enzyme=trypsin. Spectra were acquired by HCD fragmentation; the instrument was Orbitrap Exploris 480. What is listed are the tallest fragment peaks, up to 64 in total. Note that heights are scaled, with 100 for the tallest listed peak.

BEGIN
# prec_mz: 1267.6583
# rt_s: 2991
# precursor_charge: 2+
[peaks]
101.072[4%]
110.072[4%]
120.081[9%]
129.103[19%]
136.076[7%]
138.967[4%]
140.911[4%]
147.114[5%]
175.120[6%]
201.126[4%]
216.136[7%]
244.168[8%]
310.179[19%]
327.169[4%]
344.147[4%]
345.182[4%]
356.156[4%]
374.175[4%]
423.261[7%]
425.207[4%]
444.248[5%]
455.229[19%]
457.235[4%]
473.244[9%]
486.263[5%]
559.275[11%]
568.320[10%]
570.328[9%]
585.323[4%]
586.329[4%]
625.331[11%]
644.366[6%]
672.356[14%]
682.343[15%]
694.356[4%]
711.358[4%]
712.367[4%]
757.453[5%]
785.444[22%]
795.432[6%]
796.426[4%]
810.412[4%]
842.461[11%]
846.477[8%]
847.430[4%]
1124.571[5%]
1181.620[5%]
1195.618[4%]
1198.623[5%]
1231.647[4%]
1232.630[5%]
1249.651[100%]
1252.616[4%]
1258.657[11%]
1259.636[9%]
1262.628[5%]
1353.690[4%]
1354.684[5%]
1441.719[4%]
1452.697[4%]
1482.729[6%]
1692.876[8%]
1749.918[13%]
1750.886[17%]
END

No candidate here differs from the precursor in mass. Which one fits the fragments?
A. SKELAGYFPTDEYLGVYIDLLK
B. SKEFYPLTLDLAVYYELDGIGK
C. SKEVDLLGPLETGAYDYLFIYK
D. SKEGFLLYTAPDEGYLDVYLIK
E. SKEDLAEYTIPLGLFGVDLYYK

C, sequence SKEVDLLGPLETGAYDYLFIYK.

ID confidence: 99%
Fragment matches: 120.081: Imm-F | 129.103: y1-H2O | 136.076: Imm-Y | 147.114: y1 | 216.136: b2 | 310.179: y2 | 327.169: b3-H2O | 344.147: internal-EVD | 345.182: b3 | 423.261: y3 | 444.248: b4 | 457.235: internal-EVDL | 559.275: b5 | 570.328: y4 | 644.366: a6 | 672.356: b6 | 757.453: a7 | 785.444: b7 | 842.461: b8 | 846.477: y6 | 1124.571: y8 | 1181.620: b11 | 1195.618: y9 | 1252.616: y10 | 1258.657: parent-H2O++ | 1353.690: y11 | 1354.684: y11 isotope | 1482.729: y12 | 1692.876: y14